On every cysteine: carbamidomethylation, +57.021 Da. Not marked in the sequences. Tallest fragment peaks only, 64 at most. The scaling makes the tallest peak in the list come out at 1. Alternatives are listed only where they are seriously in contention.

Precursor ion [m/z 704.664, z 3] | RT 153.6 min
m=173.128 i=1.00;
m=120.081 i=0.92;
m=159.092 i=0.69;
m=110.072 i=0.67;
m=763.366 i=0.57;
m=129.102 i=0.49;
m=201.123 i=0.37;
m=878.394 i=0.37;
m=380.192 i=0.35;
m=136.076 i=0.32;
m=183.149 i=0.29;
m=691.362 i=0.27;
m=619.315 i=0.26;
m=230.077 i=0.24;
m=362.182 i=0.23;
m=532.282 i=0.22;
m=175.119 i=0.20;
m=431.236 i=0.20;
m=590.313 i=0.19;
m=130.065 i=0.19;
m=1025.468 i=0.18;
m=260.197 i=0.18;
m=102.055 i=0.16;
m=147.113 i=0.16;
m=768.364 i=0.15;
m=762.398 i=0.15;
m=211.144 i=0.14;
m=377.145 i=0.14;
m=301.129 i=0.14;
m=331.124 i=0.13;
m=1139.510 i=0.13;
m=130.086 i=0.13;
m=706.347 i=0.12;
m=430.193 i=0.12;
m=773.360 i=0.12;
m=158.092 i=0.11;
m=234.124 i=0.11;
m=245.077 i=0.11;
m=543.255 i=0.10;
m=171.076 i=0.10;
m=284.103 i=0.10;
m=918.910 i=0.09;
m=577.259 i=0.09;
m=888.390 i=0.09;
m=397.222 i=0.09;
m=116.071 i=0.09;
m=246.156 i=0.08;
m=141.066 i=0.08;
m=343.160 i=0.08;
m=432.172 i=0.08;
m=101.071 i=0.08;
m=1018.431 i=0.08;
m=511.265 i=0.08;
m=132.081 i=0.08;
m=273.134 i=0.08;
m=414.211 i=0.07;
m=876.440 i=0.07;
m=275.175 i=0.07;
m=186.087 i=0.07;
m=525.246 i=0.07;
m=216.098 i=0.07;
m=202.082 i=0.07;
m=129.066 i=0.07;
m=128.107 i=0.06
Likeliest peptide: SINDFPLWNFDGSSTGQAR [99%]
Formula: C93H134N26O31; Monoisotopic mass: 2110.9708 Da; Protein: glutamine synthetase (Bm13752, A0A4E9F1V3); Protein's organism: Brugia malayi; Order not shown by the fragments: S1-I2, N3-D4, P6-W8, G16-Q17
Peak assignments: {"101.07": "Q immonium", "120.08": "F immonium", "158.09": "y1-17", "159.09": "W immonium", "173.13": "a2", "175.12": "y1", "183.15": "int(PL-28)", "186.09": "int(GQ)", "201.12": "b2", "202.08": "int(ND-28)", "211.14": "int(PL)", "230.08": "int(ND)", "246.16": "y2", "273.13": "int(WN-28)", "301.13": "int(WN)", "343.16": "int(IND)", "377.15": "int(NDF)", "397.22": "int(PLW)", "414.21": "y4-17", "430.19": "b4", "431.24": "y4", "511.27": "int(PLWN)", "532.28": "y5", "577.26": "b5", "619.32": "y6", "706.35": "y7", "763.37": "y8", "768.36": "y14^2", "773.36": "int(PLWNFD)", "878.39": "y9", "1025.47": "y10", "1139.51": "y11"}

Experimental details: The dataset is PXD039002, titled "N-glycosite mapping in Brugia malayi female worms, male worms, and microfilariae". The material is from Brugia malayi. Conditions of this sample: material: whole worms; time: adult male; treatment: PNGase F deglycosylation in 18O water; extract: total tryptic peptides (no enrichment). Enzyme: trypsin. For these measurements the instrument was Q Exactive.